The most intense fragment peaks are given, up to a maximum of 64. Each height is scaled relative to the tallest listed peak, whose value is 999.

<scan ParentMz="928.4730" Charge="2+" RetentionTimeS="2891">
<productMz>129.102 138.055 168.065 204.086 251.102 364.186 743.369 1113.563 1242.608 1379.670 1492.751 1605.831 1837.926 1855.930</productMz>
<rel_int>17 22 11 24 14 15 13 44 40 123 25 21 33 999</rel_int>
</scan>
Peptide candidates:
* SYLIHEHMVITDRIE: 0.90
Modifications: none
Calculated mass: 1854.9298 Da
Precursor mass error: +0.9 ppm
Matched intensity: 92%
Backbone bonds with an ion: 5 of 14
Peak assignments:
y9 1113.56
y10 1242.61
y11 1379.67
y12 1492.75
y13 1605.83
b2 251.10
b3 364.19
b6 743.37
parent 1855.93

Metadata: The sample comes from Bos taurus. The peptides were measured without protease digestion.